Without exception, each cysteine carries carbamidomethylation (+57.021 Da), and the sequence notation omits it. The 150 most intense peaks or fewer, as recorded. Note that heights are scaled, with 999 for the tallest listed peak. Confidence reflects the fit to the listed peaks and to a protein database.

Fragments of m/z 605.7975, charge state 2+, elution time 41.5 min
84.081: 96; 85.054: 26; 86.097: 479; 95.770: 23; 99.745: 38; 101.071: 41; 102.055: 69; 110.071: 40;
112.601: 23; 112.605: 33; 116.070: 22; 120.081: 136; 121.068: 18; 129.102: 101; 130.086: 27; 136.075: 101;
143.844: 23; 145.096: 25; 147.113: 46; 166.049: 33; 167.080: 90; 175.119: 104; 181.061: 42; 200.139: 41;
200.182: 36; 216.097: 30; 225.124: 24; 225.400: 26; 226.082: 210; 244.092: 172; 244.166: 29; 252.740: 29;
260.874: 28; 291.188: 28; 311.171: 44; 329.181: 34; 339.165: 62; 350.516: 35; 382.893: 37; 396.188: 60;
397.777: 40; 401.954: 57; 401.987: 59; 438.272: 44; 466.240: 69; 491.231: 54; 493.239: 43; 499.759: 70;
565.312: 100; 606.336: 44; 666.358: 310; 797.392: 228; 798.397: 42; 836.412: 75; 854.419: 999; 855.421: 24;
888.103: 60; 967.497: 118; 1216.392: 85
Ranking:
* ENLGMTVQYR	0.99
Elemental formula: C51H83N15O17S
Theoretical neutral mass: 1209.5812 Da
Intensity explained: 65%
Neutral mass: 1209.580 Da
Annotated peaks:
  175.119 y1
  466.240 y3
  565.312 y4
  666.358 y5
  797.392 y6
  854.419 y7
  967.497 y8
  244.092 b2
  836.412 y7-H2O
  226.082 b2-H2O
  339.165 b3-H2O
  396.188 b4-H2O
  102.055 a1
  216.097 a2
  329.181 a3
  86.097 imm(L/I)
  101.071 imm(Q)
  136.075 imm(Y)
  798.397 y6 isotope
  855.421 y7 isotope

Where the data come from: The sample originates from Schistosoma mansoni. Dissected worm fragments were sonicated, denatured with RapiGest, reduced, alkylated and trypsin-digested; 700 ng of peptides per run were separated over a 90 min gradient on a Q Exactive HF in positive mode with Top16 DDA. Sample conditions: material: esophageal fragment of adult worm; time: adult, 45 days after mouse infection. The protease here was trypsin. Mass spectrometer: Q Exactive HF.